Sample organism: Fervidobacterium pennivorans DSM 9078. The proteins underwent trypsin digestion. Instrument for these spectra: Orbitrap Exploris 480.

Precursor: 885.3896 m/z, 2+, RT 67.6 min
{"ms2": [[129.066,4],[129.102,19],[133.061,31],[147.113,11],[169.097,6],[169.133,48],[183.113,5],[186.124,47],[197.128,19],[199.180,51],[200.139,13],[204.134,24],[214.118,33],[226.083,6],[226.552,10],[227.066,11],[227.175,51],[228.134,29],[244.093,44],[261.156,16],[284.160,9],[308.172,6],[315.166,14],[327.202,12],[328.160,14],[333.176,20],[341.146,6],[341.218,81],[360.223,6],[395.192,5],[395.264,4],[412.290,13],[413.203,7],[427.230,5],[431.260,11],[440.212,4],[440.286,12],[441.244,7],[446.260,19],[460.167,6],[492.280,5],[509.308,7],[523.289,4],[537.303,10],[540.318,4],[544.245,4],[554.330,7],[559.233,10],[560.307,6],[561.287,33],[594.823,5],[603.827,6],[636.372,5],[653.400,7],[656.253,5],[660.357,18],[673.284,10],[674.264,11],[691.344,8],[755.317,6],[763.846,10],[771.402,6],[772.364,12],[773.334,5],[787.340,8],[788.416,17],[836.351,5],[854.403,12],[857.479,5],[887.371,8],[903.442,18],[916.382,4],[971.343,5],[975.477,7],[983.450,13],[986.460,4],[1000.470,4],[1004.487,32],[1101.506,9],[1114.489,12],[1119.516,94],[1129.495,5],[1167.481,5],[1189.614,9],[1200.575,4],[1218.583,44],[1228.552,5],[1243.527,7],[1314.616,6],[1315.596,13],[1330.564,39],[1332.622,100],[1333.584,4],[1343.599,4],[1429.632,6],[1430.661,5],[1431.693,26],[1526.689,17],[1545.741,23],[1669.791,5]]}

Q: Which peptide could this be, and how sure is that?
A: DQPVSEMEYMEAVNK (99%)

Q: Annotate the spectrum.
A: 147.11 [y1], 261.16 [y2], 360.22 [y3], 431.26 [y4], 560.31 [y5], 691.34 [y6], 854.40 [y7], 983.45 [y8], 1114.49 [y9], 1243.53 [y10], 1330.56 [y11], 1429.63 [y12], 1526.69 [y13], 763.85 [y13++], 244.09 [b2], 341.15 [b3], 440.21 [b4], 129.10 [y1-H2O], 226.08 [b2-H2O], 227.07 [b2-NH3]

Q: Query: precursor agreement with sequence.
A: m/z calculated: 885.3897. Resulting error: -0.1 ppm.

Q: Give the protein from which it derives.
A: C-terminal processing peptidase (Ferpe_1946, H9UEQ2), residues 141 to 155.

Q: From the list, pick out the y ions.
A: y1, y2, y3, y4, y5, y6, y7, y8, y9, y10, y11, y12 and y13.

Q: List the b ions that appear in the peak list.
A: b2, b3 and b4.